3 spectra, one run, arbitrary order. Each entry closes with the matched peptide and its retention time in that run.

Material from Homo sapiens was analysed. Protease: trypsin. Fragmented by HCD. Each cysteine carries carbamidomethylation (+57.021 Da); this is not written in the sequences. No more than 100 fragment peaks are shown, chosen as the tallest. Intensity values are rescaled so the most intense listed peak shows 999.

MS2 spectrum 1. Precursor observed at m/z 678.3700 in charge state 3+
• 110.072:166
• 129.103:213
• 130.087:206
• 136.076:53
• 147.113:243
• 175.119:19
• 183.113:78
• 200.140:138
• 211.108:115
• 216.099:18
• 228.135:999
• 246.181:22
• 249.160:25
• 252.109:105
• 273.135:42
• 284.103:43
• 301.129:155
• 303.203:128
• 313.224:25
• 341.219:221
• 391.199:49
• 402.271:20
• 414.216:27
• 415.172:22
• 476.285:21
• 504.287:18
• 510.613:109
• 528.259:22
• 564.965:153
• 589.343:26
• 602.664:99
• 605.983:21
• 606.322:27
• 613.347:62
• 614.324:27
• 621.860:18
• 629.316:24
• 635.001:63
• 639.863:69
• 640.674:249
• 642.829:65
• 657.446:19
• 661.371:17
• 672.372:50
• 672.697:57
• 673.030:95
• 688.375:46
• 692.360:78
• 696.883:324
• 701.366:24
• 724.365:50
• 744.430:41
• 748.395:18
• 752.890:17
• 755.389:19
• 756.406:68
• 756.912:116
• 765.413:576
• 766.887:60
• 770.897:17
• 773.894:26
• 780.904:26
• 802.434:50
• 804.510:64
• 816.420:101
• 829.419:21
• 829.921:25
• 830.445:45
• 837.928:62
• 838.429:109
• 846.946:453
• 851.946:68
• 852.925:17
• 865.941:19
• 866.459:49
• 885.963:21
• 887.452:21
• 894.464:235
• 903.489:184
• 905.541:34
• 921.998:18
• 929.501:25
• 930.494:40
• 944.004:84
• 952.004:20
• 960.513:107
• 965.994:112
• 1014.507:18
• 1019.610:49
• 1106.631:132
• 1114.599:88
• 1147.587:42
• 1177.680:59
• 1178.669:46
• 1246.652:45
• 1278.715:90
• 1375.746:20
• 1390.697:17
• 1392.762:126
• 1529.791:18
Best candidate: INIYHNTASNTFRVVGVK, probability 0.99
Annotation: 228.135 b2; 765.413 y14++; 846.946 y15++; 696.883 y13++; 640.674 y17+++; 147.113 y1; 894.464 b16++; 341.219 b3; 129.103 y1-H2O; 130.087 y1-NH3; 903.489 y16++; 110.072 H immonium; 301.129 int. YH; 564.965 y15+++; 200.140 a2; 1106.631 y10; 303.203 y3; 1392.762 y13; 756.912 y14-NH3++; 211.108 b2-NH3; 838.429 b7-H2O; 960.513 y17++; 252.109 int. HN; 816.420 b14++; 602.664 y16+++; 673.030 p-NH3+++ isotope; 1278.715 y12; 944.004 b17++; 639.863 y12++; 756.406 y14-H2O++; 804.510 y7; 837.928 y15-H2O++; 766.887 b13++; 1177.680 y11; 672.697 p-NH3+++; 136.076 Y immonium; 672.372 p-H2O+++; 1019.610 y9; 391.199 int. NIY; 688.375 y13-NH3++; 273.135 int. YH-CO; 414.216 int. IYH; 589.343 y11++; 313.224 a3; 246.181 y2; 528.259 int. NIYH; 415.172 int. YHN; 885.963 b16-NH3++; 476.285 a4; 1375.746 y13-NH3; 952.004 y17-NH3++; 402.271 y4; 657.446 y6; 755.389 b6; 865.941 b15++; 216.099 int. NT; 1014.507 b9; 504.287 b4
RT: 39.1 min

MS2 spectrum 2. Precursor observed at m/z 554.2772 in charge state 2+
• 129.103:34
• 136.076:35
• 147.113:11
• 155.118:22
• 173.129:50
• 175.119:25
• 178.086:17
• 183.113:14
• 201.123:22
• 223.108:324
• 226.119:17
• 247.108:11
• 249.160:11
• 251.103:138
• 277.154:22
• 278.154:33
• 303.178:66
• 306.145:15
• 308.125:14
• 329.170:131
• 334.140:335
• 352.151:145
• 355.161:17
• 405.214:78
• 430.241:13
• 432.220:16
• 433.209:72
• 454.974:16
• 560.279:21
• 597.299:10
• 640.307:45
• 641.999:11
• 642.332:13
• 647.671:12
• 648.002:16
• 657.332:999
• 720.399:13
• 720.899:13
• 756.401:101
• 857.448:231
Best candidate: SYTVPQEQR, probability 0.99
Annotation: 657.332 y5; 334.140 b3-H2O; 223.108 a2; 857.448 y7; 352.151 b3; 251.103 b2; 329.170 y5++; 756.401 y6; 433.209 b4-H2O; 303.178 y2; 173.129 int. TV-CO; 640.307 y5-NH3; 136.076 Y immonium; 175.119 y1; 201.123 int. TV; 560.279 y4; 226.119 int. PQ; 355.161 int. PQE; 432.220 y3; 183.113 int. TV-H2O
RT: 23.7 min

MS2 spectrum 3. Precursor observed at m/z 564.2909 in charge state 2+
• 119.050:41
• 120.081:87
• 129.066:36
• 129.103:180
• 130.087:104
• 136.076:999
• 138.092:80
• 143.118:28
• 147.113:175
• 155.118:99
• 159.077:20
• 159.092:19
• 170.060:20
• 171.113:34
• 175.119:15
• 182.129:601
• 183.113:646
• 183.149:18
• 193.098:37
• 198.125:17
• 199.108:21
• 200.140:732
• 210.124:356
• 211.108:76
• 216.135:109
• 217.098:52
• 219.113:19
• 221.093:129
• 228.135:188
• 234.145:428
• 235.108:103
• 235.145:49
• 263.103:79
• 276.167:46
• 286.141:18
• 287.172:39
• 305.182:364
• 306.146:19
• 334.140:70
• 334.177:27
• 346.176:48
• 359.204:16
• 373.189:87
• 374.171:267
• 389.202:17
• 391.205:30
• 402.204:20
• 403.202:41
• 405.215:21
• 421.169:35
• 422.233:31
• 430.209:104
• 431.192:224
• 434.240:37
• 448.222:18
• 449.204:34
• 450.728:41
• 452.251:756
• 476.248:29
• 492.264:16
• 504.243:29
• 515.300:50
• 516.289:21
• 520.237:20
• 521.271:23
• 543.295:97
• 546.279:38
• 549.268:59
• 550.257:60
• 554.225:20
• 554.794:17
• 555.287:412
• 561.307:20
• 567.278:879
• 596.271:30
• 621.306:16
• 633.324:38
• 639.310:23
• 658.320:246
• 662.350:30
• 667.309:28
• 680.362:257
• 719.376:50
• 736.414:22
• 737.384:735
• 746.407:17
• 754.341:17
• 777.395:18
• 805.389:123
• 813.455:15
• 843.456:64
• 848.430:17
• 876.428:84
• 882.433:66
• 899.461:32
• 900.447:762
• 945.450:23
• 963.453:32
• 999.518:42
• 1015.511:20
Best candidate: QVYGLN(deam)FASK, probability 0.99
Annotation: 136.076 Y immonium; 567.278 y5; 900.447 y8; 452.251 y4; 737.384 y7; 200.140 a2; 234.145 y2; 555.287 p-H2O++; 305.182 y3; 210.124 b2-H2O; 374.171 b3-NH3; 680.362 y6; 658.320 b6-H2O; 431.192 b4-NH3; 228.135 b2; 129.103 y1-H2O; 147.113 y1; 221.093 int. YG; 805.389 b7-H2O; 216.135 y2-H2O; 130.087 y1-NH3; 430.209 b4-H2O; 235.108 int. N(deam)F-CO; 543.295 b5-H2O; 120.081 F immonium; 373.189 b3-H2O; 876.428 b8-H2O; 263.103 int. N(deam)F; 211.108 b2-NH3; 334.140 int. N(deam)FA; 882.433 y8-H2O; 550.257 y5-NH3; 549.268 y5-H2O; 719.376 y7-H2O; 999.518 y9; 450.728 y8++; 287.172 y3-H2O; 193.098 int. YG-CO; 434.240 y4-H2O; 421.169 int. N(deam)FAS; 449.204 int. YGLN(deam); 171.113 int. GL; 963.453 b9-H2O; 662.350 y6-H2O; 143.118 int. GL-CO; 334.177 int. YGL; 159.077 int. AS; 561.307 b5; 306.146 int. FAS; 219.113 int. FA; 286.141 int. GLN(deam); 448.222 b4
RT: 37.2 min